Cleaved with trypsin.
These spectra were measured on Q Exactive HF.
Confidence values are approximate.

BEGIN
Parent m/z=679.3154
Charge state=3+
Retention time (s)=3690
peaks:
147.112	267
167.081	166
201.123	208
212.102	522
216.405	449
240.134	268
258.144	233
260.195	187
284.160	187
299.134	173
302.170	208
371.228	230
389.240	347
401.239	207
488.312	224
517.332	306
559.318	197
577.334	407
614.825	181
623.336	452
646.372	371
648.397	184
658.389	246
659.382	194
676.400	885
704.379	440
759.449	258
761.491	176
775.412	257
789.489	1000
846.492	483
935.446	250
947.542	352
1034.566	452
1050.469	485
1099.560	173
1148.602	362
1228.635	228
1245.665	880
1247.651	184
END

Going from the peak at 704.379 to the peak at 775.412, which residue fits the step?
Difference 71.033, in line with alanine (A) (residue mass 71.037).

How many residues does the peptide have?
The peptide is 18 residues long.

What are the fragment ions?
147.112 → y1 +K
260.195 → y2 +L
389.240 → y3 +E
488.312 → y4 +V
302.170 → y5^2 +D
704.379 → y6 +T
775.412 → y7 +A
935.446 → y8 +C(+57.02)
1050.469 → y9 +D
371.228 → y3-18

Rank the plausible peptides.
1) ILQEEGC(+57.02)GVDC(+57.02)ATDVELK | 0.99
Likely interfering peptide: KFTSIVLPNSTSIEKIEK, charge 3, m/z 678.72; its peaks: y4 517.332, b5 577.334, y5 646.372, b6 676.400, y7 846.492, y8 947.542, y9 1034.566, y11 1245.665